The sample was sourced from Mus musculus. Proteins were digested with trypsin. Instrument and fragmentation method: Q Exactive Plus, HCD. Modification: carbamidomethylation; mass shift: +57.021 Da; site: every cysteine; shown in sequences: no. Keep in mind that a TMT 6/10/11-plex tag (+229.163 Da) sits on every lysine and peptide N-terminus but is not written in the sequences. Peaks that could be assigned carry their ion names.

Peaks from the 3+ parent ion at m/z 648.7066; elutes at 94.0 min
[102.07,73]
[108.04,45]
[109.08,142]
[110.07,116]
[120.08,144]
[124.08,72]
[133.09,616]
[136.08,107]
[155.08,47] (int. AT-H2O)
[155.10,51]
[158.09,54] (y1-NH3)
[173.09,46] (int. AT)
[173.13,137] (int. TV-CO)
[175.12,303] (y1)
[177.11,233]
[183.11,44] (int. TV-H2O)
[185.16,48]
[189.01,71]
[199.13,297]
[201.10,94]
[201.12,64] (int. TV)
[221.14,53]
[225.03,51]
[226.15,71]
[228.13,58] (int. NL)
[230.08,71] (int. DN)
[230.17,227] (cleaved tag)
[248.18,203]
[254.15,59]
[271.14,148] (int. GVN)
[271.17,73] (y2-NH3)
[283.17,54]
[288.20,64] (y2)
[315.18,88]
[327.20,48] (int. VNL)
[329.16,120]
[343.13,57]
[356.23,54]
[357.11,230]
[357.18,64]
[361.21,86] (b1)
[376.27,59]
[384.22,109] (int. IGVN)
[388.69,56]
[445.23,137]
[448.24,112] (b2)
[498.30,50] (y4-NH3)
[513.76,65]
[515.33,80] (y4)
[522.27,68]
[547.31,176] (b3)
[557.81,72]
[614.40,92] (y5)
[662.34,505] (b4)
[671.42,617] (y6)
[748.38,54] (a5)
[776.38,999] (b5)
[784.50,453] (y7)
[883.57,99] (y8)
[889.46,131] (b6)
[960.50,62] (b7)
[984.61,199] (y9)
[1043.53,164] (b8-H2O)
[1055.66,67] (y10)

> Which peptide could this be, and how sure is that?
#1 MSVDNLATVIGVNLIR	firm, 99%

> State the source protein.
Rho GTPase-activating protein 25 (Arhgap25, Q8BYW1), residues 308 to 323.

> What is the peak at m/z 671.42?
The ion y6 accounts for m/z 671.42: the last 6 residues (GVNLIR), charge 1+.

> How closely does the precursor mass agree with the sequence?
A theoretical m/z of 648.7098 puts the error at -5.0 ppm.

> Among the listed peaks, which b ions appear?
b1, b2, b3, b4, b5, b6 and b7.